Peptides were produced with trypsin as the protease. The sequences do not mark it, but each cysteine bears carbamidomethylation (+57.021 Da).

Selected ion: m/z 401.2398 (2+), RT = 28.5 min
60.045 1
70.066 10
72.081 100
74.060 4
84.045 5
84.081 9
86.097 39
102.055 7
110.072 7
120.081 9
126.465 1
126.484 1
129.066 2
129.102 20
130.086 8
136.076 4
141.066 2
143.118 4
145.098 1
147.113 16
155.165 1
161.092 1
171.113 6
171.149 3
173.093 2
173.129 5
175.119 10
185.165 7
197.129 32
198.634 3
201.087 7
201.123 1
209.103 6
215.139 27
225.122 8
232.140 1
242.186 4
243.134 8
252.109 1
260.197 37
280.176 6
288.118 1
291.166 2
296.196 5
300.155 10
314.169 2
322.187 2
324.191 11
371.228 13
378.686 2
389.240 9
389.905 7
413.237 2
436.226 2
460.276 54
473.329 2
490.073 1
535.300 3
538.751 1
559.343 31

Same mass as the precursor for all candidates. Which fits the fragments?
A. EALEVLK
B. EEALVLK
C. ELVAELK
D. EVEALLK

C
Matching b and y ions: 4 for A, 2 for B, 8 for C and 2 for D.

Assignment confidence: 0.98
Peak labels:
72.08 → immonium V
460.28 → y4
86.10 → immonium L/I
260.20 → y2
559.34 → y5
215.14 → a2
129.10 → y1-H2O
147.11 → y1
371.23 → y3-H2O
324.19 → b3-H2O
300.16 → internal VAE
389.24 → y3
84.08 → immonium K-NH3
225.12 → b2-H2O
243.13 → b2
130.09 → y1-NH3
201.09 → internal AE
102.06 → a1
171.11 → internal VA
280.18 → y5²⁺
84.05 → immonium E-H2O
242.19 → y2-H2O
143.12 → internal VA-CO
413.24 → b4
314.17 → internal AEL
173.09 → internal AE-CO